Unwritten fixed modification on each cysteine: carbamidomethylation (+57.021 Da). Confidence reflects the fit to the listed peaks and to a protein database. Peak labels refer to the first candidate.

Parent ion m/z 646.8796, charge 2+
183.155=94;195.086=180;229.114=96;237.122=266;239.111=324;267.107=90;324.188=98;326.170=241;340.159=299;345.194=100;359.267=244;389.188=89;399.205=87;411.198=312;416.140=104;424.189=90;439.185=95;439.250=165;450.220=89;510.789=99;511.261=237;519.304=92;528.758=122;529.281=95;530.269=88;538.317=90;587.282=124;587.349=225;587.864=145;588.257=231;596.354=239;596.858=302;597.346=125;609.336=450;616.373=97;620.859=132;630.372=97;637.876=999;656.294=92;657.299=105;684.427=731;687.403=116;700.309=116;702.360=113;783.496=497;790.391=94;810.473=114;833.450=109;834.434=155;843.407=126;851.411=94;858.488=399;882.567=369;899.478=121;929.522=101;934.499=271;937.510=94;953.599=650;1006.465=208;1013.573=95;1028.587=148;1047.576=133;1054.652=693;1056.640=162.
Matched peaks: 359.267: y3 +LVK; 684.427: y6 +PLD; 783.496: y7 +V; 882.567: y8 +V; 953.599: y9 +A; 1054.652: y10 +T; 596.354: y11++ +H; 239.111: b2 +TH; 340.159: b3 +T; 411.198: b4 +A; 609.336: b6 +VV; 934.499: b9 +PLD; 1047.576: b10 +L; 587.349: y11-H2O++; 637.876: prec-H2O++; 326.170: internal PLD; 596.858: y11++ 13C
Match: THTAVVPLDLVK, 0.99
Chemical formula: C59H101N15O17
Calculated mass: 1291.7500 Da
Bond coverage: 8 of 11
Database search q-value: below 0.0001
From protein: Isoform B of Solute carrier family 25 member 3 (SLC25A3, Q00325-2)
Species: Homo sapiens
Precursor neutral mass: 1291.745 Da
Specificity: one end was not made by the enzyme

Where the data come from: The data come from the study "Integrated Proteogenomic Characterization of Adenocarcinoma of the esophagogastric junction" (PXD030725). The material is from Homo sapiens. Sample conditions: material: esophagogastric junction tissue. The peptides come from proteins digested with trypsin. The peptides were measured on autoflex.